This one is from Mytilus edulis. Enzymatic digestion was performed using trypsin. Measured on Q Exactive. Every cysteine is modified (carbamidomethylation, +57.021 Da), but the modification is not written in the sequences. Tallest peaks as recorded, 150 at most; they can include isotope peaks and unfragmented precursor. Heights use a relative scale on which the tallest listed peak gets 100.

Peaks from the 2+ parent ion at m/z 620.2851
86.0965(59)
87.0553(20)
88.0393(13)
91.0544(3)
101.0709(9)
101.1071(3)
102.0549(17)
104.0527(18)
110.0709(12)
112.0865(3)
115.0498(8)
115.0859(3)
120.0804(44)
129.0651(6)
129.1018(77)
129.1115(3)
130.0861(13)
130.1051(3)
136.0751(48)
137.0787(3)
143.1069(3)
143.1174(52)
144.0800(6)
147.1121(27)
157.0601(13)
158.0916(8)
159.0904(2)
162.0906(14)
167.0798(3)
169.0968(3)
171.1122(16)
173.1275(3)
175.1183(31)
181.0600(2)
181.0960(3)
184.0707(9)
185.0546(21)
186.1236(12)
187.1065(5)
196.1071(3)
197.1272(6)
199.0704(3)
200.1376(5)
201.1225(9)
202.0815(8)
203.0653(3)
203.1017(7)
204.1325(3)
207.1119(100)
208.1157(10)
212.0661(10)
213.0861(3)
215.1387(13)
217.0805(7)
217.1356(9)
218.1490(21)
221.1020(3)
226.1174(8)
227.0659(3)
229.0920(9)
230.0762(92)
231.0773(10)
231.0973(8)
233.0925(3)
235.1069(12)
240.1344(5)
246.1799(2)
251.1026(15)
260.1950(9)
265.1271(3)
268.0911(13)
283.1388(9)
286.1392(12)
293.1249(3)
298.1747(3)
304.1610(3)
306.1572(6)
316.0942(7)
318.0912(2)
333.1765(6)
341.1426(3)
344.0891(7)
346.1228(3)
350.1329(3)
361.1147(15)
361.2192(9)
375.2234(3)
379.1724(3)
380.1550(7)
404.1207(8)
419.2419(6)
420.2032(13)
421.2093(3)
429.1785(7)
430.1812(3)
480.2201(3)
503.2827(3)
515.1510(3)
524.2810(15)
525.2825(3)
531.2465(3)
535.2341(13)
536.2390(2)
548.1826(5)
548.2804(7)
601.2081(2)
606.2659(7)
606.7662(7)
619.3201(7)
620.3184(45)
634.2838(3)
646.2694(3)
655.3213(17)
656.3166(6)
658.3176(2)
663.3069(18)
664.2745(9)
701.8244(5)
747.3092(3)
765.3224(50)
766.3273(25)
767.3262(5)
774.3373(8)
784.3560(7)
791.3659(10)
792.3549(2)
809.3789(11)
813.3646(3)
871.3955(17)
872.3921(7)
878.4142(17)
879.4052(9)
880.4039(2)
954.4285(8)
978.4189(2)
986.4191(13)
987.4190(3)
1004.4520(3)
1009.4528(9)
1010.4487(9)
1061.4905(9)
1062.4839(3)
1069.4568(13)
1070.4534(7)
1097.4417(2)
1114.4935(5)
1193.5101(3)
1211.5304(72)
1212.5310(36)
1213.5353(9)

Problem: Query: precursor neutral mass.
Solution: Neutral mass = 2 × (m/z − 1.00728) = 1238.556 Da.

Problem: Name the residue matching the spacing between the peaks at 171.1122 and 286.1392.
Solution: The gap amounts to 115.0270; the matching residue is aspartate (D) at residue mass 115.0269.

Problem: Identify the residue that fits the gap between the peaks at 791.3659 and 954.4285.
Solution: The interval measures 163.0626 and matches tyrosine (Y), residue mass 163.0633.

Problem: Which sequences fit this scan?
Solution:
* GIDYQCQDIK [almost certain, 99%]

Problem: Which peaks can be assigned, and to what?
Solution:
- 147.1121: y1
- 260.1950: y2
- 375.2234: y3
- 503.2827: y4
- 663.3069: y5
- 791.3659: y6
- 954.4285: y7
- 1069.4568: y8
- 535.2341: y8(2+)
- 171.1122: b2
- 286.1392: b3
- 129.1018: y1-18
- 130.0861: y1-17
- 774.3373: y6-17
- 143.1174: a2
- 404.1207: CQD internal
- 86.0965: immonium L/I
- 88.0393: immonium D
- 101.0709: immonium Q
- 101.1071: immonium K
- 136.0751: immonium Y
- 130.1051: y1-18 M+1
- 137.0787: immonium Y M+1
- 1070.4534: y8 M+1
Probably mixed in: DNMITEDSDAK (2+), giving y2 218.1490, b2 230.0762, y3 333.1765, b3 361.1147, y6 664.2745, y7 765.3224, y9 1009.4528